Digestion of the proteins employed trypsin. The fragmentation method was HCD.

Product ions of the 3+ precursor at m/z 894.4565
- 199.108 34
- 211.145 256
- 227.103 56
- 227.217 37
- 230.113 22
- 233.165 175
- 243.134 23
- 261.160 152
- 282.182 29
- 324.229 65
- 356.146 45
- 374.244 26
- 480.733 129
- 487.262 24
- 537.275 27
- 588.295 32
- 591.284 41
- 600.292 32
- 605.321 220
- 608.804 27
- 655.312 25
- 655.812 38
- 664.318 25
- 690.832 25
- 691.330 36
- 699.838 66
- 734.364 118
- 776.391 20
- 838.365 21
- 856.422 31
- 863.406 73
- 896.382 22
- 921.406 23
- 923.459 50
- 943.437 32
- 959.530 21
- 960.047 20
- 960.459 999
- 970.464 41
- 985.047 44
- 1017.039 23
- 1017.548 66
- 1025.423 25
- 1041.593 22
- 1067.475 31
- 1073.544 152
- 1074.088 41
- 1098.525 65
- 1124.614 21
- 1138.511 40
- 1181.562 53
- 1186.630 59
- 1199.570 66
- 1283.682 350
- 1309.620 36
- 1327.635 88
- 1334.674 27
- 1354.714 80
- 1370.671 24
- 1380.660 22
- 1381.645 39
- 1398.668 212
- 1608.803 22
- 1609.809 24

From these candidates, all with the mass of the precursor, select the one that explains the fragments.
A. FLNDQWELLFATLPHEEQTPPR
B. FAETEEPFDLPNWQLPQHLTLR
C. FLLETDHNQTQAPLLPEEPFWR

C, FLLETDHNQTQAPLLPEEPFWR. b and y ions matched in the spectrum: 2 for A, 0 for B and 22 for C.

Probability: 0.99
Peak labels:
| m/z | ion |
|---|---|
| 199.108 | PE-CO internal |
| 211.145 | PL internal |
| 227.103 | PE internal |
| 230.113 | QT internal |
| 233.165 | a2 |
| 243.134 | LE internal |
| 261.160 | b2 |
| 282.182 | APL internal |
| 324.229 | PLL internal |
| 356.146 | PEE internal |
| 374.244 | b3 |
| 480.733 | y7^2 |
| 537.275 | y8^2 |
| 588.295 | y4-NH3 |
| 591.284 | b10-H2O^2 |
| 600.292 | b10^2 |
| 605.321 | y4 |
| 655.312 | b11-H2O^2 |
| 655.812 | b11-NH3^2 |
| 664.318 | b11^2 |
| 690.832 | b12-H2O^2 |
| 691.330 | b12-NH3^2 |
| 699.838 | b12^2 |
| 734.364 | y5 |
| 856.422 | b7 |
| 863.406 | y6 |
| 943.437 | y7-NH3 |
| 960.459 | y7 |
| 970.464 | b8 |
| 1073.544 | y8 |
| 1098.525 | b9 |
| 1181.562 | b10-H2O |
| 1186.630 | y9 |
| 1199.570 | b10 |
| 1283.682 | y10 |
| 1309.620 | b11-H2O |
| 1327.635 | b11 |
| 1354.714 | y11 |
| 1370.671 | a12 |
| 1380.660 | b12-H2O |
| 1381.645 | b12-NH3 |
| 1398.668 | b12 |
| 1608.803 | b14 |
| 1609.809 | b14+i |